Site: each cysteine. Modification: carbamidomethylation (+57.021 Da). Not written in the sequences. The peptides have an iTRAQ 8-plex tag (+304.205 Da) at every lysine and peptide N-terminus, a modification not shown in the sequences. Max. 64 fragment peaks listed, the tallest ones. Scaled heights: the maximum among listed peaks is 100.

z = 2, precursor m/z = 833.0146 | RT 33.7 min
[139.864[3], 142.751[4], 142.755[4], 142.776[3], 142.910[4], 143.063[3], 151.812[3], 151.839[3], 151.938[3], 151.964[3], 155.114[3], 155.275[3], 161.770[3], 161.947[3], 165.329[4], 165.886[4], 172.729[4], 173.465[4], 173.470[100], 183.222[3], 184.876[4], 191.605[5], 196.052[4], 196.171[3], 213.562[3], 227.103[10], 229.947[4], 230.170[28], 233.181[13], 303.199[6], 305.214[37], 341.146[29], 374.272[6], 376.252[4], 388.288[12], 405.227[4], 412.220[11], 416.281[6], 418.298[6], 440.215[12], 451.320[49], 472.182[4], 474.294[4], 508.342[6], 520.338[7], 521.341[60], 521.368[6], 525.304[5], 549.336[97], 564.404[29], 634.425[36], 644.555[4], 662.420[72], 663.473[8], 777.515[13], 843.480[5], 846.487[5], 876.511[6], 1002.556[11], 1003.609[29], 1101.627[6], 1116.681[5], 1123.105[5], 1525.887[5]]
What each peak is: {"y(1)": 451.320, "y(2)": 564.404, "y(3)": 663.473, "y(4)": 777.515, "y(6)": 1003.609, "b(2)": 549.336, "b(3)": 662.420, "b(6)": 1002.556, "b(7)": 1101.627, "a(1)": 374.272, "a(2)": 521.341, "a(3)": 634.425, "internal-PE": 227.103, "internal-PEN": 341.146, "internal-PENV": 440.215, "intact tag": 305.214}
Shortlist: {"PFLPENVIK": "99%"}
Calculated mass: 1664.0123 Da
Matched intensity: 59%
Bond coverage: 6 of 8
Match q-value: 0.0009
From protein: Chromatin structure-remodeling complex protein RSC8 (RSC8, P43609)
Protein positions: 199-207
Taxon: Saccharomyces cerevisiae

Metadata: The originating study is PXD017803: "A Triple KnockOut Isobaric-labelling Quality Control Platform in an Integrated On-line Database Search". The biological material was derived from Saccharomyces cerevisiae. Digestion was done with trypsin. The spectra were recorded with HCD fragmentation.